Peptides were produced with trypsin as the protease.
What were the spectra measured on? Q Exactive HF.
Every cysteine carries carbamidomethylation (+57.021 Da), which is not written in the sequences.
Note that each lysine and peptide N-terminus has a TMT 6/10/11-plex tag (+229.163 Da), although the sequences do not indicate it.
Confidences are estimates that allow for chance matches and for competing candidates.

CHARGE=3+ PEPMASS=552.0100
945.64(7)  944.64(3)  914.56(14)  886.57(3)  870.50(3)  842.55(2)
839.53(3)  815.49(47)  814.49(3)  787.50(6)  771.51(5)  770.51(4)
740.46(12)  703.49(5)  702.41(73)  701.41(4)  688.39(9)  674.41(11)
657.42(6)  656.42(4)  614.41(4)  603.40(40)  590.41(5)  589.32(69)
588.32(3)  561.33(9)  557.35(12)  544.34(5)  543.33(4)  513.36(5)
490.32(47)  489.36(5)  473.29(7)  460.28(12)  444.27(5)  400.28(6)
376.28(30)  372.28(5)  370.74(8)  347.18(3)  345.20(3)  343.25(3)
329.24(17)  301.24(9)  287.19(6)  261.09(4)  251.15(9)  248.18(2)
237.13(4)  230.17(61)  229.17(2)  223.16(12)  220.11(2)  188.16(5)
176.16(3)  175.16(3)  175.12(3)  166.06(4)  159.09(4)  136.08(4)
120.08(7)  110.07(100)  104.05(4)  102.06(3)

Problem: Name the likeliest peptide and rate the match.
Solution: VMELLVHLNK
Chance of being right: 0.99

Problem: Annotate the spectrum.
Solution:
* 110.07 = imm(H)
* 702.41 = b4
* 589.32 = b3
* 230.17 = cleaved tag
* 490.32 = y2
* 815.49 = b5
* 603.40 = y3
* 376.28 = y1
* 329.24 = b1
* 914.56 = b6
* 740.46 = y4
* 223.16 = internal HL-CO
* 460.28 = b2
* 674.41 = a4
* 251.15 = internal HL
* 561.33 = a3
* 301.24 = a1
* 370.74 = y4++
* 473.29 = y2-NH3
* 787.50 = a5
* 104.05 = imm(M)
* 237.13 = internal VH
* 261.09 = internal ME
* 839.53 = y5
* 886.57 = a6
* 102.06 = imm(E)

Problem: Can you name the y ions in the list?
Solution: y1, y2, y3, y4 and y5.